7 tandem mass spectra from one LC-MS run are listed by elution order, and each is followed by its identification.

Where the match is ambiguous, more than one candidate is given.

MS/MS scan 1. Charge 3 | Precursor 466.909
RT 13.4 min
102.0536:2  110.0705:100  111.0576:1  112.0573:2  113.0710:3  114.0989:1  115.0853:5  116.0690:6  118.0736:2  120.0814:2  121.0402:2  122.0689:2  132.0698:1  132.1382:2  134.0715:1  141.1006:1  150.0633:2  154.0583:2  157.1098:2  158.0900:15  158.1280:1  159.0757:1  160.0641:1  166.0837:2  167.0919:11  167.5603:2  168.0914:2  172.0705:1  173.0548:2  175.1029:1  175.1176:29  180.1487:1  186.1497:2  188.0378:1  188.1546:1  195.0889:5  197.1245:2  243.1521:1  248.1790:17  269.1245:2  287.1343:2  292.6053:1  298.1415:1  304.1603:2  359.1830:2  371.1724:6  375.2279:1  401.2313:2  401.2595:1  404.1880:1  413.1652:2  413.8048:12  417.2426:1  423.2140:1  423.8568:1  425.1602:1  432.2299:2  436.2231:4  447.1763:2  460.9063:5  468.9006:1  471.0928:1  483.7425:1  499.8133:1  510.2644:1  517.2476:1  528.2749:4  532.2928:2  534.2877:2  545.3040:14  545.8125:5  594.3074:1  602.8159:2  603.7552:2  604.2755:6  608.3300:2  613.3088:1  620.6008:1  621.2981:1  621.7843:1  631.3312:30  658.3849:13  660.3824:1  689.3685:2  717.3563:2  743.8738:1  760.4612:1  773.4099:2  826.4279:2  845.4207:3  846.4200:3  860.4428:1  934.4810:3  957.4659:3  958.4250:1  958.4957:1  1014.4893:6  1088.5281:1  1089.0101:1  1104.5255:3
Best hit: (tmt)-HGDSDLQLER (confidence 99%)
Modified residues: a TMT 6/10/11-plex tag on the N-terminus | Elemental formula: C55[13C]4H96N17[15N]O21 | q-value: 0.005 | Measured neutral mass: 1397.705 Da
Annotation:
imm E: 102.0536
imm H: 110.0705
y(1)-NH3: 158.0900
GD internal: 173.0548
y(1): 175.1176
y(2)-NH3: 287.1343
y(2): 304.1603
b(5)^2: 371.1724
y(3): 417.2426
precursor-H2O^3: 460.9063
y(4)-NH3: 528.2749
y(4): 545.3040
y(5): 658.3849
y(6): 773.4099
y(7): 860.4428
y(8)-H2O: 957.4659
y(9)-H2O: 1014.4893

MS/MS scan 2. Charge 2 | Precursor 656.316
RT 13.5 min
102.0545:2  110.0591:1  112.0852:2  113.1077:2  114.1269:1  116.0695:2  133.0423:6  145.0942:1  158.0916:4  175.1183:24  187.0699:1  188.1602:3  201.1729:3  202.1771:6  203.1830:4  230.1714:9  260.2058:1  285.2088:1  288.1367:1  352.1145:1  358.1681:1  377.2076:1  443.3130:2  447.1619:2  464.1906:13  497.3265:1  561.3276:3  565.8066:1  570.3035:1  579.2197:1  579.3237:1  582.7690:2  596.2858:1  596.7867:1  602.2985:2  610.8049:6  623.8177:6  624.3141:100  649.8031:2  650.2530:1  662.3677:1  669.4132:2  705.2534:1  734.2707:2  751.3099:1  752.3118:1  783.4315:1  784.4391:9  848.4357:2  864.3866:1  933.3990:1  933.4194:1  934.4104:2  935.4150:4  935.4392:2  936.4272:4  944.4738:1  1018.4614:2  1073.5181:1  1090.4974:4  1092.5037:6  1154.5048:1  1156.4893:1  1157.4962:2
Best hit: (tmt)-M(ox)AITADC(cam)ER (confidence 99%)
Modified residues: a TMT 6/10/11-plex tag on the N-terminus, oxidation on M1 and carbamidomethylation on C7 | Elemental formula: C49[13C]4H91N14[15N]O19S2 | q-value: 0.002 | Measured neutral mass: 1310.617 Da
Annotation:
imm E: 102.0545
imm R-NH3: 112.0852
imm C(cam): 133.0423
y(1)-NH3: 158.0916
y(1): 175.1183
whole tag: 230.1714
b(1): 377.2076
y(3)-NH3: 447.1619
y(3): 464.1906
b(3)-CH4SO: 497.3265
b(3): 561.3276
y(4): 579.2197
precursor-CH4SO^2: 624.3141
y(5): 650.2530
b(4): 662.3677
b(5)-CH4SO: 669.4132
y(6)-NH3: 734.2707
y(6): 751.3099
b(6)-CH4SO: 784.4391
b(6): 848.4357
y(7): 864.3866
y(8): 935.4150
b(7)-CH4SO: 944.4738

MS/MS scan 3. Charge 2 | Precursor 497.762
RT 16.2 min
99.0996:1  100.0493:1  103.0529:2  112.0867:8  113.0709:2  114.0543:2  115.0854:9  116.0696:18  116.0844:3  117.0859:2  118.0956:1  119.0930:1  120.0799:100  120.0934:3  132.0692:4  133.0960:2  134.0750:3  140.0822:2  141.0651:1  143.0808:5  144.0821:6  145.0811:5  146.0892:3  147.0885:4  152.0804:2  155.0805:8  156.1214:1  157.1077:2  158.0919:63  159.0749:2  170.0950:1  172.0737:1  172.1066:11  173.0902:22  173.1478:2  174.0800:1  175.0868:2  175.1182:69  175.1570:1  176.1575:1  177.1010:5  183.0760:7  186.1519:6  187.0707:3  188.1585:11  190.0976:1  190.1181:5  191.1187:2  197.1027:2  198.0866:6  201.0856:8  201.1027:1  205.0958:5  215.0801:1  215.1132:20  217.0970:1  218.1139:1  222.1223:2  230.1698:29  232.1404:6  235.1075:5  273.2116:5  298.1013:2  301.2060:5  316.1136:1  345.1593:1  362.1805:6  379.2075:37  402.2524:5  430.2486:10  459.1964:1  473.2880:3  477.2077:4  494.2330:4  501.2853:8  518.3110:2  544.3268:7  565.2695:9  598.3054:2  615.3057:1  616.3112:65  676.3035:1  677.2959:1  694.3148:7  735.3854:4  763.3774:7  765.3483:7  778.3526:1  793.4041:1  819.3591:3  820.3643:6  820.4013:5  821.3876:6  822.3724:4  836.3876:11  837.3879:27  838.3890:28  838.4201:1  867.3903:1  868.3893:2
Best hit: (tmt)-AEADFGR (confidence 99%)
Modified residues: a TMT 6/10/11-plex tag on the N-terminus | Elemental formula: C40[13C]4H68N11[15N]O14 | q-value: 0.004 | Measured neutral mass: 993.509 Da
Annotation:
imm R-NH3: 112.0867
imm F: 120.0799
y(1)-H2O: 157.1077
y(1)-NH3: 158.0919
AD-CO internal: 159.0749
EA-CO internal: 173.0902
y(1): 175.1182
FG-CO internal: 177.1010
EA-H2O internal: 183.0760
AD internal: 187.0707
EA internal: 201.0856
FG internal: 205.0958
y(2)-NH3: 215.1132
whole tag: 230.1698
y(2): 232.1404
a(1): 273.2116
EAD-H2O internal: 298.1013
b(1): 301.2060
EAD internal: 316.1136
y(3)-NH3: 362.1805
y(3): 379.2075
a(2): 402.2524
b(2): 430.2486
a(3): 473.2880
y(4)-NH3: 477.2077
y(4): 494.2330
b(3): 501.2853
y(5): 565.2695
b(4)-H2O: 598.3054
b(4): 616.3112
y(6)-H2O: 676.3035
y(6): 694.3148
a(5): 735.3854
b(5): 763.3774
b(6): 820.4013

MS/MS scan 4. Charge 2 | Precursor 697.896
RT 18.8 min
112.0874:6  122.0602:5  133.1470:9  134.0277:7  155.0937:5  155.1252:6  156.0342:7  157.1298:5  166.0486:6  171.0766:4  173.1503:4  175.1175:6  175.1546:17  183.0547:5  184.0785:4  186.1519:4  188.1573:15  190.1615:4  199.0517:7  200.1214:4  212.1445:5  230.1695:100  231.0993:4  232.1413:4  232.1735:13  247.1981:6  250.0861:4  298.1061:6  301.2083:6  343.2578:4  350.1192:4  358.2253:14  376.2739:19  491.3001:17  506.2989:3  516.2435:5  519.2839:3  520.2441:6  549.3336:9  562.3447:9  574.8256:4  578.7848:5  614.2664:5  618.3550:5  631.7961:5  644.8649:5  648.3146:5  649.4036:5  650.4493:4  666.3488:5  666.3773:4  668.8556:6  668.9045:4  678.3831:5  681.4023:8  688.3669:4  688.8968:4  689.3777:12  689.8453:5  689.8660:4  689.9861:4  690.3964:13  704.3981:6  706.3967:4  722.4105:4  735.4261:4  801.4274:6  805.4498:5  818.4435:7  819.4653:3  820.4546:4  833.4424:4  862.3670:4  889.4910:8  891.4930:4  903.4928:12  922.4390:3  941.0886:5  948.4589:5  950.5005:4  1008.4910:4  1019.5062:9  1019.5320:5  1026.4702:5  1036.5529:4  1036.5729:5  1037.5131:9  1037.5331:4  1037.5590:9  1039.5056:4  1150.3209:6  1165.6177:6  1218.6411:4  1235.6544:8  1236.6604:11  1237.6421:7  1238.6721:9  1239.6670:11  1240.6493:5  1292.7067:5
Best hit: (tmt)-QFAQQADK(tmt) with an M+1 precursor (confidence 99%)
Modified residues: a TMT 6/10/11-plex tag on the N-terminus and a TMT 6/10/11-plex tag on K8 | Elemental formula: C56[13C]8H102N14[15N]2O18 | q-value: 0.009 | Measured neutral mass: 1393.777 Da (M+1 peak)
Annotation:
whole tag: 230.1695
b(1): 358.2253
y(1): 376.2739
y(2): 491.3001
y(3): 562.3447
y(4): 690.3964
b(4): 704.3981
y(5)-NH3: 801.4274
y(5): 818.4435
y(6): 889.4910
b(6): 903.4928
y(7)-NH3: 1019.5320
y(7): 1036.5529

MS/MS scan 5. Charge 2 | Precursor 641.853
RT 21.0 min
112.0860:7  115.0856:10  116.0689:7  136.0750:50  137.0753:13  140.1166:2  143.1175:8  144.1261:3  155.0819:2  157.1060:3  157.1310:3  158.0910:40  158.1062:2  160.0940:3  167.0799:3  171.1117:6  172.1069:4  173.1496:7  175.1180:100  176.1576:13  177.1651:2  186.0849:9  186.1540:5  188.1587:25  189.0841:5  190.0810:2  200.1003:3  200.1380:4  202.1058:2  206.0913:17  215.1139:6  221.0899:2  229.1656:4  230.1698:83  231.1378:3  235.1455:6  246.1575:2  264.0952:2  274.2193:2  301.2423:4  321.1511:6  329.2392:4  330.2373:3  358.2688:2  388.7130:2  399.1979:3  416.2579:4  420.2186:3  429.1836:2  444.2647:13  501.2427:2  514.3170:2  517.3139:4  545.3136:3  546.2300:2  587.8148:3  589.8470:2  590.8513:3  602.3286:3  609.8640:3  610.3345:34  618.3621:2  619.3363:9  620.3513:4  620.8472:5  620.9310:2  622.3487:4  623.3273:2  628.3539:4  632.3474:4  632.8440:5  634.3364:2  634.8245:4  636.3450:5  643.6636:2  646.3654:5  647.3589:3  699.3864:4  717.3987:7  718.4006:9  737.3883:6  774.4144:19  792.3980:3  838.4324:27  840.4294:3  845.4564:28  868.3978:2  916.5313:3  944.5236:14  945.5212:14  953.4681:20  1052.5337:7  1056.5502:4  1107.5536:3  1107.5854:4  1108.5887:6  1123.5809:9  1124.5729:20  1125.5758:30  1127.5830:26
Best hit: (tmt)-VDTTAGAVYR with an M+1 precursor (confidence 99%)
Modified residues: a TMT 6/10/11-plex tag on the N-terminus | Elemental formula: C53[13C]4H93N14[15N]O18 | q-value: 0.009 | Measured neutral mass: 1281.691 Da (M+1 peak)
Annotation:
imm R-NH3: 112.0860
imm Y: 136.0750
AV-CO internal: 143.1175
y(1)-NH3: 158.0910
AV internal: 171.1117
y(1): 175.1180
whole tag: 230.1698
a(1): 301.2423
y(2)-NH3: 321.1511
b(1): 329.2392
y(3)-NH3: 420.2186
b(2): 444.2647
a(3): 517.3139
b(3): 545.3136
a(4): 618.3621
b(4)-H2O: 628.3539
precursor-H2O^2: 632.3474
precursor-NH3^2: 632.8440
y(6): 636.3450
b(4): 646.3654
b(5)-H2O: 699.3864
b(5): 717.3987
b(5) 13C: 718.4006
y(7): 737.3883
b(6): 774.4144
y(8): 838.4324
b(7): 845.4564
a(8): 916.5313
b(8): 944.5236
b(8) 13C: 945.5212
y(9): 953.4681
b(9): 1107.5854
b(9) 13C: 1108.5887

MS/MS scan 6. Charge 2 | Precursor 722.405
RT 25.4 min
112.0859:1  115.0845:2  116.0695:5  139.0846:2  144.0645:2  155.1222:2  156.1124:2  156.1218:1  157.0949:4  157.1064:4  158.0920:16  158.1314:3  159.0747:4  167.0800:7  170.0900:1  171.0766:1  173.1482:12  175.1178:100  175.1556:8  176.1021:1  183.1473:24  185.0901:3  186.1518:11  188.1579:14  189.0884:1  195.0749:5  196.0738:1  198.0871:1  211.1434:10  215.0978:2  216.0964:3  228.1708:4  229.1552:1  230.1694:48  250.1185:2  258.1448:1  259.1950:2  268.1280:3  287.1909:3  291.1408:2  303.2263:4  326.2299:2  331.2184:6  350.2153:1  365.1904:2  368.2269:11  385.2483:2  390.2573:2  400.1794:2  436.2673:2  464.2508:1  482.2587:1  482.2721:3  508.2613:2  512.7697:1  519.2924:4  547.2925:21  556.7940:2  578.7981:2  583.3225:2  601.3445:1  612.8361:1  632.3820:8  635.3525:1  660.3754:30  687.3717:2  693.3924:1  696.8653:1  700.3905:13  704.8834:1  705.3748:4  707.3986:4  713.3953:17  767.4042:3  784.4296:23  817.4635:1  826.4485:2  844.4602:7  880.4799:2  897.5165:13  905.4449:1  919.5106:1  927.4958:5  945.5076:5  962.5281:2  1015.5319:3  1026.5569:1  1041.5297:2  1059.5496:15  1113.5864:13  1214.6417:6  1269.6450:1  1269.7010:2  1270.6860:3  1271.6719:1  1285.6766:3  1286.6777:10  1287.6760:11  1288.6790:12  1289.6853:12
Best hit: (tmt)-TSELPSTNPIR (confidence 99%)
Modified residues: a TMT 6/10/11-plex tag on the N-terminus | Elemental formula: C59[13C]4H107N16[15N]O21 | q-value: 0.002 | Measured neutral mass: 1442.795 Da
Annotation:
imm R-NH3: 112.0859
y(1)-H2O: 157.1064
y(1)-NH3: 158.0920
PS-H2O internal: 167.0800
ST-H2O internal: 171.0766
y(1): 175.1178
LP-CO internal: 183.1473
PS internal: 185.0901
ST internal: 189.0884
TN-H2O internal: 198.0871
LP internal: 211.1434
TN internal: 216.0964
whole tag: 230.1694
a(1): 303.2263
b(1): 331.2184
y(3)-NH3: 368.2269
a(2): 390.2573
PSTN internal: 400.1794
y(4)-NH3: 482.2721
a(3): 519.2924
b(3): 547.2925
y(5)-NH3: 583.3225
a(4): 632.3820
b(4): 660.3754
y(6): 687.3717
precursor-H2O^2: 713.3953
y(7)-NH3: 767.4042
y(7): 784.4296
b(6)-H2O: 826.4485
b(6): 844.4602
y(8)-NH3: 880.4799
y(8): 897.5165
b(7)-H2O: 927.4958
b(7): 945.5076
y(9): 1026.5569
b(8)-H2O: 1041.5297
b(8): 1059.5496
y(10): 1113.5864

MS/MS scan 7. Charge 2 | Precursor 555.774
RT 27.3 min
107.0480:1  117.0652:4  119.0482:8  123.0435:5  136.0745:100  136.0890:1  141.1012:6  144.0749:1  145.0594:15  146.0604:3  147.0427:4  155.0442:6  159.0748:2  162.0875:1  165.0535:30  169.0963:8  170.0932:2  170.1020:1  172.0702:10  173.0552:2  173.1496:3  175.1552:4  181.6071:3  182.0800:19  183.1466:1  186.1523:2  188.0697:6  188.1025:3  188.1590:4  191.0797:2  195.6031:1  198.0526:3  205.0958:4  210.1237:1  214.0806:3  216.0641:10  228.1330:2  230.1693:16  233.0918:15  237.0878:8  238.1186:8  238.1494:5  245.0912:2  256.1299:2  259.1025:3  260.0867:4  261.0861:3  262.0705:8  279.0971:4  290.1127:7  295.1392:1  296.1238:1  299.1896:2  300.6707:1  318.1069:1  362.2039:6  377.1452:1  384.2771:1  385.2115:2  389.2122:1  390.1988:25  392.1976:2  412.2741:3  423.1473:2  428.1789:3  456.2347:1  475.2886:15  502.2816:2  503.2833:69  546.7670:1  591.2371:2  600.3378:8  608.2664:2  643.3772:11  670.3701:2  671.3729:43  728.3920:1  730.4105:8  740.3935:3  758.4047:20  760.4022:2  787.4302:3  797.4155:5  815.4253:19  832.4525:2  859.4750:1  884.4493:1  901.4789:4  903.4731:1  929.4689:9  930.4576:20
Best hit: (tmt)-C(cam)LPASGNY (confidence 99%)
Modified residues: a TMT 6/10/11-plex tag on the N-terminus and carbamidomethylation on C1 | Elemental formula: C45[13C]4H76N11[15N]O15S | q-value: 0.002 | Measured neutral mass: 1109.533 Da
Annotation:
SG-CO internal: 117.0652
imm Y: 136.0745
PA-CO internal: 141.1012
GN-CO internal: 144.0749
SG internal: 145.0594
AS internal: 159.0748
PA internal: 169.0963
PA internal 13C: 170.1020
GN internal: 172.0702
y(1): 182.0800
whole tag: 230.1693
PAS-H2O internal: 238.1186
PAS internal: 256.1299
SGN internal: 259.1025
y(2)-NH3: 279.0971
y(2): 296.1238
a(1): 362.2039
b(1): 390.1988
y(4)-NH3: 423.1473
a(2): 475.2886
b(2): 503.2833
precursor-H2O^2: 546.7670
y(6)-NH3: 591.2371
b(3): 600.3378
y(6): 608.2664
a(4): 643.3772
b(4): 671.3729
a(5): 730.4105
b(5)-H2O: 740.3935
b(5): 758.4047
a(6): 787.4302
b(6)-H2O: 797.4155
b(6): 815.4253
a(7): 901.4789
b(7): 929.4689

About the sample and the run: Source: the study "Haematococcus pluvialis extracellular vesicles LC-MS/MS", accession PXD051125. Experimental condition: organism: Haematococcus pluvialis; material: extracellular vesicles from culture medium; treatment: high light (350 µmol/m2/s) and sodium acetate (45 mM) stress; extract: exosome protein extraction kit, tryptic peptides; method: TMT labelling, HPLC fractionation, LC-MS/MS. Enzymatic digestion was performed using trypsin.